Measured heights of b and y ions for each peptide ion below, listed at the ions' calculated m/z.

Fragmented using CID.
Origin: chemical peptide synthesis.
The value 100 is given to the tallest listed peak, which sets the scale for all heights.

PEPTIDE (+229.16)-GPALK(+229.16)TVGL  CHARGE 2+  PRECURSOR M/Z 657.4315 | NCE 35
287.1917 10 b1
288.1918 2 y3
384.2444 1 b2
455.2816 8 b3
463.3154 32 b5^2
513.8392 47 b6^2
514.3393 27 y8^2
563.3734 100 b7^2
568.3656 10 b4
591.8842 37 b8^2
746.4974 14 y5
859.5814 7 y6
925.6235 2 b5
930.6185 2 y7
1026.6711 3 b6
1027.6713 21 y8

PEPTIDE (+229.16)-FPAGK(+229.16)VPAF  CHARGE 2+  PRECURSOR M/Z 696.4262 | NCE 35
334.1761 6 y3
377.2386 52 b1
433.2445 1 y4
474.2914 2 b2
480.3076 31 b5^2
508.3105 17 y8^2
529.8418 80 b6^2
545.3285 4 b3
578.3682 3 b7^2
602.3500 1 b4
613.8867 40 b8^2
790.5024 2 y5
847.5239 8 y6
918.5610 4 y7
959.6078 5 b5
1015.6138 100 y8
1058.6763 11 b6

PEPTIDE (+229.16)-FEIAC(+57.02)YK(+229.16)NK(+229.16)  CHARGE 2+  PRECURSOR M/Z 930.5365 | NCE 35
376.2757 34 y1
377.2386 31 b1
490.3187 19 y2
505.8236 1 y4^2
506.2812 100 b2
585.8389 17 y5^2
619.3653 53 b3
621.3575 17 y6^2
677.8995 48 y7^2
685.8808 13 b7^2
690.4024 50 b4
742.9022 52 b8^2
847.5765 37 y3
850.4330 24 b5
1010.6399 43 y4
1013.4964 14 b6
1170.6705 57 y5
1241.7076 89 y6
1354.7917 43 y7
1370.7543 24 b7
1483.8344 27 y8
1484.7972 43 b8

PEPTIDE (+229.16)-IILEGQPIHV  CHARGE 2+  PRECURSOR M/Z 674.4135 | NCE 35
255.1452 14 y2
343.2543 4 b1
446.7480 1 y8^2
456.3383 4 b2
465.2820 11 y4
569.4224 7 b3
593.3406 3 y5
615.8740 100 b9^2
650.3621 5 y6
698.4650 14 b4
755.4865 4 b5
779.4046 1 y7
883.5450 53 b6
892.4887 2 y8
980.5978 3 b7
1005.5728 3 y9
1093.6819 42 b8

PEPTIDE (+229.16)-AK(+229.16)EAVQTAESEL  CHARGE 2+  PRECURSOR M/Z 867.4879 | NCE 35
301.2073 1 b1
543.3396 22 b6^2
593.8635 23 b7^2
629.3820 24 b8^2
649.3039 3 y6
658.4652 3 b2
693.9033 100 b9^2
717.3879 3 y11^2
737.4193 45 b10^2
777.3625 3 y7
787.5078 22 b3
801.9406 73 b11^2
947.4680 1 y9
957.6133 16 b5
1085.6719 10 b6
1186.7196 6 b7
1257.7567 3 b8
1386.7993 2 b9
1433.7686 1 y11

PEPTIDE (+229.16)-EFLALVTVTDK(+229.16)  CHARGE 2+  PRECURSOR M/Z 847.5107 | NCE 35
359.2128 19 b1
376.2757 100 y1
396.7369 4 y5^2
446.2711 2 y6^2
491.3027 15 y2
506.2812 30 b2
592.3503 49 y3
594.8737 10 y9^2
619.3653 34 b3
668.4079 1 y10^2
690.4024 57 b4
691.4188 44 y4
792.4664 83 y5
803.4865 100 b5
891.5349 57 y6
902.5549 63 b6
1003.6025 24 b7
1004.6190 41 y7
1075.6560 30 y8
1102.6710 10 b8
1188.7401 15 y9
1203.7186 14 b9
1318.7456 33 b10
1335.8085 17 y10

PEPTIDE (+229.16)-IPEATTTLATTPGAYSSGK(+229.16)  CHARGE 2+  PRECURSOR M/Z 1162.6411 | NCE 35
343.2543 8 b1
376.2757 1 y1
433.2972 3 y2
520.3292 4 y3
569.3496 6 b3
607.3613 7 y4
640.3867 4 b4
741.4344 6 b5
770.4246 9 y5
841.4617 4 y6
842.4821 7 b6
898.4832 5 y7
943.5298 10 b7
991.5176 5 y18^2
995.5359 100 y8
1056.6139 19 b8
1096.5836 27 y9
1127.6510 25 b9
1197.6312 27 y10
1228.6986 13 b10
1268.6685 36 y11
1329.7463 9 b11
1381.7524 12 y12
1482.8002 9 y13
1483.8206 6 b13
1554.8577 2 b14
1583.8478 7 y14
1684.8955 5 y15
1717.9210 2 b15
1755.9326 5 y16
1982.0280 31 y18

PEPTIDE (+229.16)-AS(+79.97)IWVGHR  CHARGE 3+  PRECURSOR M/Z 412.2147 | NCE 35
156.5926 3 y2^2
175.1190 9 y1
185.1033 5 y3^2
234.6375 17 y4^2
301.2073 1 b1
312.1779 6 y2
327.6772 10 y5^2
369.1993 100 y3
384.2192 35 y6^2
468.2677 39 y4
530.7626 19 b7^2
581.2897 5 b3
654.3470 2 y5
767.3691 24 b4

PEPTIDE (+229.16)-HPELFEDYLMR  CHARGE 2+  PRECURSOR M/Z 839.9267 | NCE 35
367.2291 36 b1
549.2769 13 b7^2
582.3068 56 y4
593.3245 9 b3
630.8085 3 b8^2
656.8157 2 y10^2
687.3506 5 b9^2
697.3338 10 y5
706.4086 6 b4
752.8708 1 b10^2
826.3763 7 y6
853.4769 3 b5
973.4448 6 y7
982.5195 8 b6
1086.5288 11 y8
1097.5465 40 b7
1215.5714 2 y9
1260.6099 2 b8
1312.6241 100 y10
1373.6938 3 b9
1504.7344 3 b10

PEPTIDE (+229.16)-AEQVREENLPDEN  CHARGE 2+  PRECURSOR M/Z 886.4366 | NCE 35
301.2073 1 b1
430.2499 4 b2
471.7639 1 b6^2
474.1831 7 y4
536.2852 4 b7^2
558.3085 2 b3
587.2672 2 y5
593.3067 10 b8^2
649.8488 18 b9^2
657.3769 3 b4
698.3751 3 b10^2
755.8886 100 b11^2
813.4780 2 b5
820.4099 28 b12^2
830.3527 3 y7
942.5206 2 b6
1071.5632 5 b7
1115.4963 2 y9
1185.6061 4 b8
1214.5648 1 y10
1298.6902 16 b9
1342.6233 2 y11

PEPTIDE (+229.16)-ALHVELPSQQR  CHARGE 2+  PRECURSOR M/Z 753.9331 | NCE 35
301.2073 45 b1
303.1775 2 y2
390.2343 3 b5^2
414.2914 61 b2
431.2361 3 y3
446.7763 7 b6^2
478.7616 4 y8^2
495.3027 3 b7^2
518.2681 5 y4
538.8187 2 b8^2
547.2911 12 y9^2
551.3503 76 b3
602.8480 2 b9^2
603.8331 8 y10^2
615.3209 85 y5
650.4187 64 b4
666.8773 8 b10^2
728.4050 93 y6
779.4613 100 b5
857.4476 87 y7
892.5453 80 b6
956.5160 75 y8
989.5981 3 b7
1076.6301 7 b8
1093.5748 98 y9
1204.6887 7 b9
1206.6589 39 y10
1332.7473 16 b10

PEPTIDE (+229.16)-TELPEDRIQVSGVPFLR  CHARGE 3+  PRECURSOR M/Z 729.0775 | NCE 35
331.2179 4 b1
460.2605 25 b2
532.3242 14 y4
535.7876 14 b7^2
573.3445 33 b3
592.3297 3 b8^2
631.3926 2 y5
636.3828 100 y11^2
656.3589 14 b9^2
670.3973 3 b4
688.4141 9 y6
693.8962 96 y12^2
705.8931 4 b10^2
749.4092 4 b11^2
758.4175 3 y13^2
775.4461 20 y7
777.9199 29 b12^2
799.4399 55 b5
806.9439 29 y14^2
827.4541 37 b13^2
863.4860 46 y15^2
874.5145 11 y8
875.9805 10 b14^2
914.4669 28 b6
928.0073 17 y16^2
949.5147 22 b15^2
1002.5731 9 y9
1006.0567 15 b16^2
1115.6571 12 y10
1653.9009 1 b13